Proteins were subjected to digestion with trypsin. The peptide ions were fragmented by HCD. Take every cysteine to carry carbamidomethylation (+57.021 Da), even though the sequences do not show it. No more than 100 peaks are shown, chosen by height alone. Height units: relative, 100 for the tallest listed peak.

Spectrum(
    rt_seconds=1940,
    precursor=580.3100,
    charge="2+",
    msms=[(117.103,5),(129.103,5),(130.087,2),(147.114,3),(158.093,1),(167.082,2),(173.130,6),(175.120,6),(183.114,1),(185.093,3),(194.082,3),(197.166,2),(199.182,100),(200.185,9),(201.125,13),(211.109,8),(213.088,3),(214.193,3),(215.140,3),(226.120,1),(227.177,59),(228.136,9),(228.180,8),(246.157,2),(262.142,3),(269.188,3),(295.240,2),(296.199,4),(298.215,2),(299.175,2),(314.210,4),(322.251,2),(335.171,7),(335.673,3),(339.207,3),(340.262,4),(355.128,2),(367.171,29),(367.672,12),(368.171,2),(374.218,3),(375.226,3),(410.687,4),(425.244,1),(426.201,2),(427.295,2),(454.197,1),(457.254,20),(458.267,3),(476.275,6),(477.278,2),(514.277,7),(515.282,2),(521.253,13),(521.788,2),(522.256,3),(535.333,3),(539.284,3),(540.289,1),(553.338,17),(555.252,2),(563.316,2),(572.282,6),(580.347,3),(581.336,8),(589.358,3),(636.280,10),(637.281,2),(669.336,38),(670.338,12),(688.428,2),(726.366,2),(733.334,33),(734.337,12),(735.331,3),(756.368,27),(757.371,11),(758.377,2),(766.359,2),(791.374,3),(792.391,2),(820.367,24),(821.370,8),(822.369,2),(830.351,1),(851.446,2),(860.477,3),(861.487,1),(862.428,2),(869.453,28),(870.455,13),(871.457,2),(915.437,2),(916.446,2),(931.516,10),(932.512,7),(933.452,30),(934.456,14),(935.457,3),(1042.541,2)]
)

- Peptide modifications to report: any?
  Affirmative: oxidation on M7.

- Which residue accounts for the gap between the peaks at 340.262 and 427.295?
  With a residue mass of 87.032, serine (S) matches the gap of 87.033.

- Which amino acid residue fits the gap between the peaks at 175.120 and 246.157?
  Spacing 71.037 -> alanine (A), residue mass 71.037.

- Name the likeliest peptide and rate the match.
  LILSPDM[Oxidation]QAR
How sure: 0.90

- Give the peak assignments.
  158.093,y_1-NH3
167.082,internal-SP-H2O
173.130,internal-LS-CO
175.120,y_1
183.114,internal-LS-H2O
185.093,internal-SP
199.182,a_2
200.185,a_2 isotope
201.125,internal-LS
213.088,internal-PD
227.177,b_2
228.180,b_2 isotope
246.157,y_2
296.199,internal-ILS-H2O
314.210,internal-ILS
322.251,b_3-H2O
335.171,y_6-CH4SO++
335.673,y_6-CH4SO++ isotope
340.262,b_3
367.171,y_6++
367.672,y_6++ isotope
368.171,y_6++ 2nd isotope
374.218,y_3
410.687,y_7++
427.295,b_4
457.254,y_4-CH4SO
521.253,y_4
522.256,y_4 isotope
572.282,y_5-CH4SO
636.280,y_5
637.281,y_5 isotope
669.336,y_6-CH4SO
670.338,y_6-CH4SO isotope
733.334,y_6
734.337,y_6 isotope
756.368,y_7-CH4SO
757.371,y_7-CH4SO isotope
758.377,y_7-CH4SO 2nd isotope
820.367,y_7
821.370,y_7 isotope
822.369,y_7 2nd isotope
869.453,y_8-CH4SO
870.455,y_8-CH4SO isotope
871.457,y_8-CH4SO 2nd isotope
915.437,y_8-H2O
916.446,y_8-H2O isotope
933.452,y_8
934.456,y_8 isotope
935.457,y_8 2nd isotope

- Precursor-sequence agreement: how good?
  The expected m/z is 580.3106, making the error -1.1 ppm.

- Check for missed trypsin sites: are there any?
  No missed cleavages.